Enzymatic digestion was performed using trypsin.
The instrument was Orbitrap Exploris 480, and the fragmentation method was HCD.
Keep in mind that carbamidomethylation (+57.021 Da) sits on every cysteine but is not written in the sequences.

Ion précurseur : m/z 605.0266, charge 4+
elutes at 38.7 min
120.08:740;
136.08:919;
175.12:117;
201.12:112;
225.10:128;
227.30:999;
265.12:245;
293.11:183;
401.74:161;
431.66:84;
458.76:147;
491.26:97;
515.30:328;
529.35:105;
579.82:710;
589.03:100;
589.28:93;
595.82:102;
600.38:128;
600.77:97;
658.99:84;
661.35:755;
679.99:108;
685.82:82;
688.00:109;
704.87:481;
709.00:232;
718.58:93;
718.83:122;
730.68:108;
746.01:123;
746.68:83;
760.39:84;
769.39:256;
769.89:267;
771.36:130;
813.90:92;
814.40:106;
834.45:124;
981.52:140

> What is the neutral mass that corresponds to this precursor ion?
2416.077 Da, which is the difference m/z − 1.00728 multiplied by 4.

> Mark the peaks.
  120.08 imm(F)
  136.08 imm(Y)
  175.12 y1
  225.10 internal SH
  265.12 a2
  293.11 b2
  401.74 y6²⁺
  431.66 b7-H2O²⁺
  458.76 y7²⁺
  515.30 y8²⁺
  579.82 y9²⁺
  589.03 prec-CH4SO⁴⁺
  589.28 prec-CH4SO⁴⁺ iso1
  600.77 prec-NH3⁴⁺
  661.35 y10²⁺
  679.99 y16³⁺
  704.87 y11²⁺
  709.00 y17³⁺
  760.39 y12-H2O²⁺
  769.39 y12²⁺
  769.89 y12²⁺ iso1

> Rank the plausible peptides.
1. YESHESM(ox)ESYELNPFINRR (confidence 0.95)

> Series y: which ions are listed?
y1, y6, y7, y8, y9, y10, y11, y12, y16 and y17.

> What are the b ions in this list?
b2.

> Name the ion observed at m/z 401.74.
At m/z 401.74: y6²⁺, corresponding to the last 6 residues (PFINRR), charge 2+.

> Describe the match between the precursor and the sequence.
Compared with the calculated m/z (605.0261), the error amounts to +0.8 ppm.